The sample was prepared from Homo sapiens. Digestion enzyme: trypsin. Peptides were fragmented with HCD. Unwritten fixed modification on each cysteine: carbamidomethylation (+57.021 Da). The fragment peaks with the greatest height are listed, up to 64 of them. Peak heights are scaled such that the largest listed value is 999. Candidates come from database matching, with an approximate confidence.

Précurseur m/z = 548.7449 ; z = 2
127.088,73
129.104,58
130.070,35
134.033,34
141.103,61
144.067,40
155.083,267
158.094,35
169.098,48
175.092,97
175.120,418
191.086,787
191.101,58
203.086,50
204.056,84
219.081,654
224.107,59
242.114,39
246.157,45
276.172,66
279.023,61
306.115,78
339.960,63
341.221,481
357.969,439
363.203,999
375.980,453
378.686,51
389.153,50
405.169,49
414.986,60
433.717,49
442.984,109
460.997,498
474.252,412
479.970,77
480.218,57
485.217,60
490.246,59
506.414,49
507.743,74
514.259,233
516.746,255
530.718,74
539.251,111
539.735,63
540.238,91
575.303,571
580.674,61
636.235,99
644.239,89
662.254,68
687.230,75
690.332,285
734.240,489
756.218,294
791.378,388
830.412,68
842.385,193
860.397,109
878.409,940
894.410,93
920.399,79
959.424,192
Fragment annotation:
175.120: y1
246.157: y2
474.252: y4
575.303: y5
690.332: y6
791.378: y7
878.409: y8
219.081: b2
306.115: b3
158.094: y1-17
860.397: y8-18
155.083: b2-64
242.114: b3-64
389.153: b4-18
191.086: a2
516.746: parent-64^2+
539.735: parent-18^2+
540.238: parent-17^2+
175.092: int(MA-28)
203.086: int(MA)
Plausible peptides: {"M[Oxidation]ASTDTPMAR": 0.99}
Monoisotopic mass: 1095.4689 Da
Intensity explained: 46%
Bond coverage: 7 of 9
From protein: Tumor necrosis factor alpha-induced protein 3 (TNFAIP3, P21580)
Species: Homo sapiens
Observed mass: 1095.475 Da